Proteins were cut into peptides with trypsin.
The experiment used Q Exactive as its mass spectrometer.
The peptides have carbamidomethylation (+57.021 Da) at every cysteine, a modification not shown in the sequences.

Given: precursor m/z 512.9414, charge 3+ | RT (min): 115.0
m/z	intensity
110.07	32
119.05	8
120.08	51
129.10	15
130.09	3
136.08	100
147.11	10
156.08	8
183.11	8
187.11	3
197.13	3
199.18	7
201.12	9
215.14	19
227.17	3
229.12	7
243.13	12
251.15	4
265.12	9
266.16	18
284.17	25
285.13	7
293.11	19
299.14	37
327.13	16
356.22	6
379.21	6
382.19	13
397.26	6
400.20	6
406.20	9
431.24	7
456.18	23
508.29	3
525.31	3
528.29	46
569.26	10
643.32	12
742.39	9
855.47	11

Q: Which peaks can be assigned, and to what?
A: 147.11 -> y1 +K | 284.17 -> y2 +H | 431.24 -> y3 +F | 528.29 -> y4 +P | 643.32 -> y5 +D | 742.39 -> y6 +V | 855.47 -> y7 +L | 327.13 -> b2 +YY | 456.18 -> b3 +E | 569.26 -> b4 +I | 129.10 -> y1-H2O | 130.09 -> y1-NH3 | 266.16 -> y2-H2O | 299.14 -> a2 | 199.18 -> int(II-CO) | 215.14 -> int(EI-CO) | 227.17 -> int(II) | 243.13 -> int(EI) | 265.12 -> int(YE-CO) | 285.13 -> int(FH) | 293.11 -> int(YE) | 356.22 -> int(EII) | 382.19 -> int(PFH) | 406.20 -> int(YEI) | 110.07 -> imm(H) | 120.08 -> imm(F) | 136.08 -> imm(Y)

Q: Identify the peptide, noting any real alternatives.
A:
- YYEIILVDPFHK: 0.99